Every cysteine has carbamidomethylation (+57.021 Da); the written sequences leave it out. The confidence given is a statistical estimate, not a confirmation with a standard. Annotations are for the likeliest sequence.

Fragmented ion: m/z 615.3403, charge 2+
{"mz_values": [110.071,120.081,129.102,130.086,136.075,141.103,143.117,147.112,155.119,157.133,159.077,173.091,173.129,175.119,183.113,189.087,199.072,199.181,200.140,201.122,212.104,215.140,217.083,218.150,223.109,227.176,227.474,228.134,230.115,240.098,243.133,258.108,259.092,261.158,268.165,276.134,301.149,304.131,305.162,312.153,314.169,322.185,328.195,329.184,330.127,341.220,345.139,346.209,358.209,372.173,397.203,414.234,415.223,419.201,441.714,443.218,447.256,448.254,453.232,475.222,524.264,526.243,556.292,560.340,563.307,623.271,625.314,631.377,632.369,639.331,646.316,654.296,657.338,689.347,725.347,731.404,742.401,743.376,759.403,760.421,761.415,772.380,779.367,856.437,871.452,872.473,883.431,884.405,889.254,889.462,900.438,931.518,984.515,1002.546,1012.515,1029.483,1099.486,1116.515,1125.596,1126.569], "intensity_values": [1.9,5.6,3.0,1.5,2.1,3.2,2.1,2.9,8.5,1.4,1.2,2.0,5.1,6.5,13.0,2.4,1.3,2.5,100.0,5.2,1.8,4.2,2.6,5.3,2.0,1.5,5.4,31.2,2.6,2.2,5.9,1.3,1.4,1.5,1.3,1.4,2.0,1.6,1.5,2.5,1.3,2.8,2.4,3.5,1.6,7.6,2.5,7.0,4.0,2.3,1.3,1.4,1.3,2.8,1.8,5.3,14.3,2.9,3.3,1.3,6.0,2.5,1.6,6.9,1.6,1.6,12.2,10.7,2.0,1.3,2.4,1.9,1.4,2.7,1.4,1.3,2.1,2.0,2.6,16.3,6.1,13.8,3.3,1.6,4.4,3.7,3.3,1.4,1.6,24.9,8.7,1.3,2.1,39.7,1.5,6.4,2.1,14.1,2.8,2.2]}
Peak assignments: 129.102 [y1-H2O], 130.086 [y1-NH3], 147.112 [y1], 199.181 [IL-CO internal], 200.140 [a2], 201.122 [y2-NH3], 212.104 [TQ-H2O internal], 215.140 [LT internal], 218.150 [y2], 227.176 [IL internal], 228.134 [b2], 230.115 [TQ internal], 243.133 [LE internal], 259.092 [EE internal], 301.149 [TQA internal], 314.169 [EAL internal], 329.184 [y3-NH3], 330.127 [EEA internal], 341.220 [b3], 346.209 [y3], 414.234 [ALTQ internal], 447.256 [y4], 453.232 [b4-NH3], 560.340 [y5], 631.377 [y6], 760.421 [y7], 871.452 [y8-H2O], 889.462 [y8], 1002.546 [y9]
Potential peptides: {"NILEEALTQAK": "99%"}
PTMs: none
Intensity explained: 57%
Backbone bonds with an ion: 9 of 10
Precursor neutral mass: 1228.666 Da
Residues the ladder does not order: N1-I2

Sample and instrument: Proteins were cut into peptides with trypsin. Acquisition details: instrument Q Exactive HF, fragmentation HCD.